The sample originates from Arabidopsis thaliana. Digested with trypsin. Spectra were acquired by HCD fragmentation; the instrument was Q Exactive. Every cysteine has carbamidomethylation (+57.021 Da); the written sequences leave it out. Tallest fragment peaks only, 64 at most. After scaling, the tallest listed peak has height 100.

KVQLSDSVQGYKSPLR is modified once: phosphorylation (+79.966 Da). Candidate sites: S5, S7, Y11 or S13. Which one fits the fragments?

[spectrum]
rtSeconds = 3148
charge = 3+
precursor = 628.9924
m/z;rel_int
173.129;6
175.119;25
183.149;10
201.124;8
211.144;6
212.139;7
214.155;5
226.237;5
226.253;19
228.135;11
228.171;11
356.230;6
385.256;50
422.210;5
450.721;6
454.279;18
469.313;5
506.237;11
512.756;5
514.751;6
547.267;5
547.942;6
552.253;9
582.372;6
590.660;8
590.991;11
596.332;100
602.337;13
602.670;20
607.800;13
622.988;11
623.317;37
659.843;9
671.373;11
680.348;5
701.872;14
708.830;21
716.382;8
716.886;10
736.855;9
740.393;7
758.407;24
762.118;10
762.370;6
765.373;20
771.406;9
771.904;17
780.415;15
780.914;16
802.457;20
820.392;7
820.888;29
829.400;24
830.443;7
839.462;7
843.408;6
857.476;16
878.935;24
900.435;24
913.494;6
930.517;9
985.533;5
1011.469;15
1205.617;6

The modification resides on S13; written in full, KVQLSDSVQGYKS(+79.97)PLR. Looking at y4 at 552.253, y5 at 680.348 and b11 at 1205.617, the match is with S13, not with Y11. S13, not S7, is consistent with b7 at 758.407, b8 at 857.476 and y7 at 900.435. Supporting ion data: b7 at 758.407, b8 at 857.476 and y7 at 900.435. Fit: S13, not S5.

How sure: very strong
Annotated peaks:
m/z 173.129: internal-LS-CO
m/z 175.119: y1
m/z 201.124: internal-LS
m/z 211.144: b2-NH3
m/z 228.135: internal-VQ
m/z 228.171: b2
m/z 356.230: b3
m/z 385.256: y3
m/z 422.210: y6^2+
m/z 450.721: y7^2+
m/z 454.279: y4-H3PO4
m/z 469.313: b4
m/z 506.237: y8-NH3^2+
m/z 514.751: y8^2+
m/z 552.253: y4
m/z 582.372: y5-H3PO4
m/z 596.332: precursor-H3PO4^3+
m/z 607.800: y10^2+
m/z 622.988: precursor-H2O^3+
m/z 623.317: precursor-NH3^3+
m/z 659.843: y12-H3PO4^2+
m/z 671.373: b6
m/z 680.348: y5
m/z 701.872: b13-H3PO4^2+
m/z 708.830: y12^2+
m/z 716.382: y13-H3PO4^2+
m/z 716.886: y13-H3PO4^2+ isotope
m/z 740.393: b7-H2O
m/z 758.407: b7
m/z 765.373: y13^2+
m/z 780.415: y14-H3PO4^2+
m/z 780.914: y14-H3PO4^2+ isotope
m/z 802.457: y7-H3PO4
m/z 820.392: y14-H2O^2+
m/z 820.888: y14-NH3^2+
m/z 829.400: y14^2+
m/z 839.462: b8-H2O
m/z 843.408: y6
m/z 857.476: b8
m/z 878.935: y15^2+
m/z 900.435: y7
m/z 930.517: y8-H3PO4
m/z 985.533: b9
m/z 1011.469: y8-NH3
m/z 1205.617: b11